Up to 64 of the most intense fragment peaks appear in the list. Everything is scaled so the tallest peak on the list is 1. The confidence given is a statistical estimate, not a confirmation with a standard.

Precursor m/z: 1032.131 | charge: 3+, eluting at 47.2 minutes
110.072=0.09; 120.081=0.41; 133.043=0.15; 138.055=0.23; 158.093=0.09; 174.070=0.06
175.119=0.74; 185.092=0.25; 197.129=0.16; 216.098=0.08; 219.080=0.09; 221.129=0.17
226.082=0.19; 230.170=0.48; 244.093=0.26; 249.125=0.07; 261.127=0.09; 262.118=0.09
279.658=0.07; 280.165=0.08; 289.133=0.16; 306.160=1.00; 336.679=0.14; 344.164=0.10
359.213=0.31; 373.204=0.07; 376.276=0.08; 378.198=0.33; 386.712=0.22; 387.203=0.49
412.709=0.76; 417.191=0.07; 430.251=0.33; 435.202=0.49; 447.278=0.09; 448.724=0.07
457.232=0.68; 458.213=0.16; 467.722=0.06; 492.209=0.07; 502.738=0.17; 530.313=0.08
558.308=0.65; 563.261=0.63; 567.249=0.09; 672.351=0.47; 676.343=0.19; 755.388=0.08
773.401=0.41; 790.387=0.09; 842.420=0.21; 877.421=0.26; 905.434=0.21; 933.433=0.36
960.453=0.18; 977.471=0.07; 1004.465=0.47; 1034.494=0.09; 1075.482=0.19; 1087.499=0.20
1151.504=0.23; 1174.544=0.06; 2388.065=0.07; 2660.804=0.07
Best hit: [TMT6plex]-EAQNTC[Carbamidomethyl]AM[Oxidation]LTTFNEVDM[Oxidation]SNIQEMR, 0.99
Modifications: a TMT 6/10/11-plex tag on the N-terminus, carbamidomethylation on C6, oxidation on M8 and oxidation on M17
Matched intensity: 67%
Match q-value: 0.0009
Order not shown by the fragments: L9-M17
Peak labels: {"y2": 306.160, "y1": 175.119, "b3": 558.308, "y4": 563.261, "y3": 435.202, "cleaved tag": 230.170, "b4": 672.351, "b7": 1004.465, "imm F": 120.081, "b5": 773.401, "b6": 933.433, "b2": 430.251, "b1": 359.213, "y7": 877.421, "int NE": 244.093, "b8": 1151.504, "a6": 905.434, "b8-CH4SO": 1087.499, "y5": 676.343, "int NE-H2O": 226.082, "y9-CH4SO": 1075.482, "y8-CH4SO": 960.453, "int TF-CO": 221.129, "y2-NH3": 289.133, "imm C(cam)": 133.043, "y1-NH3": 158.093, "int FN": 262.118, "y6": 790.387, "int AM[Oxidation]": 219.080, "int M[Oxidation]L": 261.127, "b5-H2O": 755.388, "int NT": 216.098, "a3": 530.313, "int TFNE": 492.209, "y3-H2O": 417.191, "int TF": 249.125}

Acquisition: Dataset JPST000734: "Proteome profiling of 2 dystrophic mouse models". Organism: Mus musculus. Conditions of this sample: strain: C57BL/6 background; material: tibialis anterior muscle; health: mixed: healthy and Duchenne muscular dystrophy models; time: 80 weeks of age; multiplexed genotypes: wild type, mdx, mdx52 (3 mice each); fraction: IEF fraction 12. Digestion of the proteins employed trypsin. Note that the data were acquired on Q Exactive with HCD fragmentation.